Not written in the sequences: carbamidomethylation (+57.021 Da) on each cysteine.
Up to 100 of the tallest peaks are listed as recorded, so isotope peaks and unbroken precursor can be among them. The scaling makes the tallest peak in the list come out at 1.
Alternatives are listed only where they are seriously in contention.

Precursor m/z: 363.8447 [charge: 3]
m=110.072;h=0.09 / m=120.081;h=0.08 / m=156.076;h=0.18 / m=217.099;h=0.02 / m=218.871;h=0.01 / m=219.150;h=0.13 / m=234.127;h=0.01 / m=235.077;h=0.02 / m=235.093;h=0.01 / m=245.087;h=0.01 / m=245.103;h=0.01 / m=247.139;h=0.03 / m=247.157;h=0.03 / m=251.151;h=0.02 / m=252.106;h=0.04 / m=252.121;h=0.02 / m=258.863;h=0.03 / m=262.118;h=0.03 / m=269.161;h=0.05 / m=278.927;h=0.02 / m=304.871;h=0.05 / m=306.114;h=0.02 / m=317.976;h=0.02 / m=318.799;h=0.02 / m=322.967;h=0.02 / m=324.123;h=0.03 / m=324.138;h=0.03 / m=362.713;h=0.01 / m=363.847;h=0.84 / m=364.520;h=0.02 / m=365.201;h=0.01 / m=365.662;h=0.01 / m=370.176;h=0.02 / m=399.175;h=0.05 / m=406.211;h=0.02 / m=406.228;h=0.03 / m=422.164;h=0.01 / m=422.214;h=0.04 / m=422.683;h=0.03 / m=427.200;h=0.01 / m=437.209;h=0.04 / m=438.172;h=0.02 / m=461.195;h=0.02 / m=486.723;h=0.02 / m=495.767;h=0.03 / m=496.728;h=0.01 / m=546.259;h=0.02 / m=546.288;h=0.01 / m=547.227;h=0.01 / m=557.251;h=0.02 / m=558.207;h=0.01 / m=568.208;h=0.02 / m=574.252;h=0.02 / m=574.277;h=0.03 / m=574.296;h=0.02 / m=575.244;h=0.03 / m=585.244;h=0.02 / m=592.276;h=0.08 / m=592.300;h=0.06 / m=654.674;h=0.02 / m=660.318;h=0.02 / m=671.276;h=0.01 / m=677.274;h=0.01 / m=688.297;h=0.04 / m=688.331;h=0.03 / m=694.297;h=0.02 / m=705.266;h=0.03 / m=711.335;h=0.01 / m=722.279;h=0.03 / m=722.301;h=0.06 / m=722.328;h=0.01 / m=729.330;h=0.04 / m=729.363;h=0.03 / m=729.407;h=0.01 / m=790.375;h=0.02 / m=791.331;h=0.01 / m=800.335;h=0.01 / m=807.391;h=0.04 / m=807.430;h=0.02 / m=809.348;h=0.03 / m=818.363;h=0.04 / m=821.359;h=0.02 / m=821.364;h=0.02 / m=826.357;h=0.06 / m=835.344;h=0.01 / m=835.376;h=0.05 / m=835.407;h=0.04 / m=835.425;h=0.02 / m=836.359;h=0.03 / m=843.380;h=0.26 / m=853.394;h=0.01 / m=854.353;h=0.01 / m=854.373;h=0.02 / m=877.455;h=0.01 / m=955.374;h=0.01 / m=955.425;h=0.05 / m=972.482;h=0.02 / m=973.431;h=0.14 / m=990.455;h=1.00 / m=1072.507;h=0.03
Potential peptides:
1. VFNHGEHIH 99%
Monoisotopic mass: 1088.5152 Da | Error: -2.7 ppm | Measured neutral mass: 1088.512 Da | Order not shown by the fragments: G5-E6
Peak assignments: [(156.076, "y(1)"), (269.161, "y(2)"), (406.228, "y(3)"), (592.276, "y(5)"), (729.330, "y(6)"), (843.380, "y(7)"), (990.455, "y(8)"), (247.139, "b(2)"), (821.364, "b(7)"), (251.151, "y(2)-H2O"), (574.277, "y(5)-H2O"), (711.335, "y(6)-H2O"), (826.357, "y(7)-NH3"), (973.431, "y(8)-NH3"), (486.723, "y(8)-H2O++"), (219.150, "a(2)"), (252.106, "internal NH"), (262.118, "internal FN"), (399.175, "internal FNH"), (437.209, "internal GEHI"), (438.172, "internal NHGE"), (110.072, "imm. H"), (120.081, "imm. F")]

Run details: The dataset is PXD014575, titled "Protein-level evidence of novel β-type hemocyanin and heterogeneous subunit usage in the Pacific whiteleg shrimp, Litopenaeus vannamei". The biological source of the sample is Penaeus vannamei. Hemolymph hemocyanin dodecamer and hexamer fractions were separated by size-exclusion HPLC, reduced with DTT, alkylated with iodoacetic acid, digested with trypsin and cleaned on Strata-X SPE. Nano C18 LC was run on a TripleTOF 5600 in positive data-dependent acquisition mode. Experimental condition: material: hemolymph. The enzyme used for digestion was trypsin. Acquisition instrument: TripleTOF 5600.